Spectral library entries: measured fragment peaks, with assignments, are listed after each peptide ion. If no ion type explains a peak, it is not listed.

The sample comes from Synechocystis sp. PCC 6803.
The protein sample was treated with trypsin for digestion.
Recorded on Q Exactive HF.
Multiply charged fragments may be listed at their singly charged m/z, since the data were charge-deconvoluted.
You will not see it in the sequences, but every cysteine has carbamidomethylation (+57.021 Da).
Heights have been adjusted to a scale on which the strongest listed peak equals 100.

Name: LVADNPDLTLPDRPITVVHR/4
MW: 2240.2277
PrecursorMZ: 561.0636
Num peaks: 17
110.072 8 imm. H
175.119 28 y1
185.165 100 a2
213.160 49 b2
301.114 8 int ADN
369.188 10 int PDR
411.246 10 y3
513.266 17 b5
546.818 7 y9++
725.346 24 b7
758.950 11 y13++
803.491 7 y7-H2O
821.496 19 y7
921.462 8 b9-H2O
1189.679 70 y10
1302.762 17 y11
1403.810 35 y12
Conf.: secure, 99%

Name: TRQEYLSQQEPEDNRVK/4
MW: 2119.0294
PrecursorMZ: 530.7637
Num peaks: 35
101.071 13 imm. Q
102.055 7 imm. E
129.102 33 y1-H2O
130.086 15 y1-NH3
136.076 100 imm. Y
147.113 15 y1
199.108 3 int EP-CO
216.098 39 int SQ
227.102 3 int EP
230.114 5 int QE-CO
240.097 15 int QE-H2O
258.108 17 int QE
339.664 3 b5++
342.129 4 int PED
344.156 4 int SQQ
386.214 8 b3
456.170 5 int PEDN
515.257 68 b4
516.325 19 y4
548.771 3 y9-H2O++
549.266 7 y9-NH3++
631.352 7 y5
650.326 26 a5
678.320 86 b5
760.393 5 y6
763.409 9 a6
791.404 28 b6
840.419 3 y7-NH3
857.446 93 y7
968.482 13 y8-H2O
986.490 8 y8
1114.546 15 y9
1224.585 23 y10-H2O
1329.639 36 y11
1442.722 10 y12
Conf.: secure, 98%